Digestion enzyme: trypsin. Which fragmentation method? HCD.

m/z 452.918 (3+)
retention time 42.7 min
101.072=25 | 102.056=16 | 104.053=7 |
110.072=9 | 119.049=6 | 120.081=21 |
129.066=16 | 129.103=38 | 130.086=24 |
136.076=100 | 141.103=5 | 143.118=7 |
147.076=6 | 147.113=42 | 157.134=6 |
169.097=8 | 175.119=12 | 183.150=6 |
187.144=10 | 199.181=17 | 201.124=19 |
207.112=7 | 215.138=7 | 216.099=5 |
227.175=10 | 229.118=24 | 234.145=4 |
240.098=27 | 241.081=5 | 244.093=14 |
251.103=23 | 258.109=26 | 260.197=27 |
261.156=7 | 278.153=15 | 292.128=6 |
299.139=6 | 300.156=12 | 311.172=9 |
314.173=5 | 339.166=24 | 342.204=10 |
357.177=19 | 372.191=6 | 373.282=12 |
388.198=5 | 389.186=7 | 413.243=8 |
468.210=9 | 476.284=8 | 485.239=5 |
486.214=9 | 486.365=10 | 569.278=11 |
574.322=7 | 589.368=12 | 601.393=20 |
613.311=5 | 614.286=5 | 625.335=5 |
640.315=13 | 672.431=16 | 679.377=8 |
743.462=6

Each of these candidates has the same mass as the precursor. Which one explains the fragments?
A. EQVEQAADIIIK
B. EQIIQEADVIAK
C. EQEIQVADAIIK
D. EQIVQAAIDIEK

The answer is A, EQVEQAADIIIK.

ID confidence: very high
Fragment assignments: 147.113 y1, 129.103 y1-H2O, 240.098 b2-H2O, 260.197 y2, 258.109 b2, 101.072 imm. Q, 339.166 b3-H2O, 130.086 y1-NH3, 601.393 y5, 357.177 b3, 102.056 a1, 672.431 y6, 300.156 int(ADI), 373.282 y3, 486.365 y4, 342.204 int(DII), 187.144 y3^2, 468.210 b4-H2O, 413.243 int(ADII), 743.462 y7, 241.081 b2-NH3, 485.239 int(QVEQ)